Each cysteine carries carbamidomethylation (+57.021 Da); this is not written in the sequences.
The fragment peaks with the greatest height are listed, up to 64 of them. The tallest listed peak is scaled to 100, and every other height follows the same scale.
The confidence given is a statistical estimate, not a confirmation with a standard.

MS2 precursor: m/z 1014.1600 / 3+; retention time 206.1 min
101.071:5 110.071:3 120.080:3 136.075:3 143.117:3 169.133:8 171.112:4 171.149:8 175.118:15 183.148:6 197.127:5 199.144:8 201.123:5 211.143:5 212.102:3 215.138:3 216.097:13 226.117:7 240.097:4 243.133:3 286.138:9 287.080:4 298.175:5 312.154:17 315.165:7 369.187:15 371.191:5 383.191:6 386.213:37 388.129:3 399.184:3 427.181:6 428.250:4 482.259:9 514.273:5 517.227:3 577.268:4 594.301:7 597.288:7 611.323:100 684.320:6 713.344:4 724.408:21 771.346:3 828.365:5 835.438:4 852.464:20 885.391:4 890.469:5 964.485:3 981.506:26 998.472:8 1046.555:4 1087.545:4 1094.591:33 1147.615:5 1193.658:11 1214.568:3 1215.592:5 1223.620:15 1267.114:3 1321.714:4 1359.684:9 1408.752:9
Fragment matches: 175.118 is y1, 386.213 is y3, 514.273 is y4, 611.323 is y5, 724.408 is y6, 852.464 is y7, 981.506 is y8, 1094.591 is y9, 1193.658 is y10, 1321.714 is y11, 1408.752 is y12, 171.112 is b2, 286.138 is b3, 383.191 is b4, 482.259 is b5, 597.288 is b6, 684.320 is b7, 771.346 is b8, 885.391 is b9, 998.472 is b10, 369.187 is y3-NH3, 594.301 is y5-NH3, 835.438 is y7-NH3, 964.485 is y8-NH3, 143.117 is a2, 169.133 is int. PV-CO, 183.148 is int. LP-CO, 197.127 is int. PV, 201.123 is int. SI, 211.143 is int. LP, 212.102 is int. PN, 215.138 is int. IE-CO, 216.097 is int. SQ, 226.117 is int. PQ, 243.133 is int. IE, 312.154 is int. DPV, 315.165 is int. SNL, 371.191 is int. IEQ, 399.184 is int. PVDS, 427.181 is int. DPVD, 428.250 is int. ISQV, 101.071 is immonium Q
Sequences that fit:
1) VADPVDSSNLDTCGSISQVIEQLPQPNR via the M+1 peak, highly likely
Modifications: only the fixed ones; Formula: C126H207N37O48S; Monoisotopic mass: 3038.4615 Da; Matched intensity: 81%; Protein's organism: Homo sapiens; Order not fixed by the main ion series: V1-A2, D11-I16, P26-N27

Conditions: Sample from Homo sapiens. Sample conditions: strain: HUVEC (primary human umbilical vein endothelial cells); material: endothelial cells; treatment: interleukin 1-beta; extract: nuclear protein fraction; method: label-free DDA, Q Exactive. Enzyme: trypsin. Peptides were fragmented with HCD.